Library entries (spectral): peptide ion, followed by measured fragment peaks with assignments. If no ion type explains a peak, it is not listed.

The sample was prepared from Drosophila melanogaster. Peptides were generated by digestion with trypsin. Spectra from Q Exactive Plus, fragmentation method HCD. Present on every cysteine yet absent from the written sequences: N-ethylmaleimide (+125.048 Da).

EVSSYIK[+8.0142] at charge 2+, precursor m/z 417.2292
60.05[3885] = imm. S
72.08[3507] = imm. V
84.05[1095] = imm. E-18
86.10[2145] = imm. L/I
102.06[970] = a1
136.08[1803] = imm. Y
137.12[1360] = y1-18
147.08[1345] = int. SS-28
155.13[6845] = y1
157.06[571] = int. SS-18
175.07[1134] = int. SS
201.12[6982] = a2
211.11[3942] = b2-18
223.11[283] = int. SY-28
229.12[924] = b2
249.16[518] = int. YI-28
250.20[472] = y2-18
251.10[488] = int. SY
268.21[3505] = y2
277.15[213] = int. YI
294.17[1234] = y5-18^2
298.14[1473] = b3-18
303.17[2404] = y5^2
320.12[1697] = int. SSY-18
338.13[1751] = int. SSY
352.71[283] = y6^2
385.17[510] = b4-18
431.27[3216] = y3
451.22[543] = int. SSYI
518.31[3521] = y4
587.33[523] = y5-18
605.34[9999] = y5
704.41[249] = y6
Est. probability: 99%

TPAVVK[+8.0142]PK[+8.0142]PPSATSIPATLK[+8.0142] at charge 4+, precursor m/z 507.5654
141.07[579] = int. SA-18
141.10[388] = int. PA-28
155.13[778] = y1
159.08[620] = int. SA
169.10[720] = int. PA
171.11[973] = a2
173.13[510] = int. SI-28
187.14[629] = int. TL-28
199.11[1025] = b2
199.14[317] = int. VV
201.12[384] = int. SI
211.14[351] = int. IP
215.14[320] = int. TL
252.13[704] = b3-18
268.17[511] = int. PAV
268.21[494] = y2
269.18[2920] = y5^2
270.15[2065] = b3
341.22[547] = a4
369.21[1341] = b4
369.26[752] = y3
383.23[614] = int. IPAT
440.30[791] = y4
468.28[603] = b5
519.34[709] = y5-18
537.35[9999] = y5
595.37[562] = b12^2
604.39[352] = b6
636.89[327] = b13-18^2
637.39[370] = b13-18^2+i
645.89[384] = b13^2
650.43[582] = y6
680.40[2265] = b14-18^2
689.41[1859] = b14^2
737.47[1293] = y7
Est. probability: 99%

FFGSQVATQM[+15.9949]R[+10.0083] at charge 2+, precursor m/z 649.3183
101.07[929] = imm. Q
120.08[9096] = imm. F
145.06[337] = int. GS
185.13[778] = y1
205.10[336] = int. FG
216.10[551] = int. SQ
228.14[313] = int. QV
255.11[410] = int. GSQ-18
267.15[9999] = a2
273.12[769] = int. GSQ
292.13[361] = int. FGS
295.14[3701] = b2
332.16[580] = y2
352.17[1538] = b3
372.19[359] = int. GSQV
396.22[332] = y3-64
411.20[239] = a4
420.19[517] = int. FGSQ
421.19[524] = b4-18
421.22[471] = y7-18^2
430.22[214] = y7^2
439.20[427] = b4
460.22[830] = y3
464.73[212] = y8-18^2
493.24[492] = y9-18^2
497.27[746] = y4-64
549.25[484] = b5-18
561.27[2390] = y4
566.78[283] = y10-18^2
567.26[673] = b5
568.31[2029] = y5-64
575.78[710] = y10^2
632.31[7011] = y5
638.33[318] = a6
640.31[402] = p-18^2
666.32[459] = b6
667.38[1711] = y6-64
731.38[3535] = y6
795.43[829] = y7-64
842.41[255] = y7-17
859.43[2047] = y7
882.47[606] = y8-64
939.49[3354] = y9-64
946.47[1077] = y8
985.48[411] = y9-18
986.46[379] = y9-17
1003.49[6508] = y9
1150.55[298] = y10
Est. probability: 99%